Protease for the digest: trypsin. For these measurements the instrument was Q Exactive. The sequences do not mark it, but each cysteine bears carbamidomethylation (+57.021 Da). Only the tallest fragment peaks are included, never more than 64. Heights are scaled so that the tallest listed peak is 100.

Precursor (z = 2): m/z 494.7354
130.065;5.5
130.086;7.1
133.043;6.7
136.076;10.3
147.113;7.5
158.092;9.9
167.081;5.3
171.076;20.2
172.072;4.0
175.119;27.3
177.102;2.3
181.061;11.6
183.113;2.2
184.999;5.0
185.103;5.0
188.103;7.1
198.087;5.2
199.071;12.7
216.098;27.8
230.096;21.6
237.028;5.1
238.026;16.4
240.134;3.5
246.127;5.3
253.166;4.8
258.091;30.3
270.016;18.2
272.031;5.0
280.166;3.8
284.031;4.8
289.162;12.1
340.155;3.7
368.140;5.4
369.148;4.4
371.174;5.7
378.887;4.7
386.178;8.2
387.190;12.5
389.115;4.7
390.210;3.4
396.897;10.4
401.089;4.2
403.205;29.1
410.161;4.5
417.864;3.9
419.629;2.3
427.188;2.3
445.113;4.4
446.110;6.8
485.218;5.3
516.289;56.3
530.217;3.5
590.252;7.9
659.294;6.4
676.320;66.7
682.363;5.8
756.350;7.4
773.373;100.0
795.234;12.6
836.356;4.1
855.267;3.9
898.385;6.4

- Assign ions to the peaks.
  133.04 immonium C(cam), 158.09 y1-NH3, 172.07 internal NG, 175.12 y1, 188.10 a2, 198.09 b2-H2O, 199.07 b2-NH3, 216.10 b2, 230.10 internal PC-CO, 258.09 internal PC, 289.16 y3, 371.17 internal PCL, 386.18 y4-NH3, 387.19 y7++, 403.21 y4, 485.22 internal NPCL, 516.29 y5, 659.29 y6-NH3, 676.32 y6, 756.35 y7-NH3, 773.37 y7

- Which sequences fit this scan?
  TNPCLNGGR [confident]

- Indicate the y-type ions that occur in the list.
  y1, y3, y4, y5, y6 and y7.

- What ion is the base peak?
  The peak at m/z 773.373 is assigned to y7, which represents the last 7 residues (PCLNGGR), charge 1+.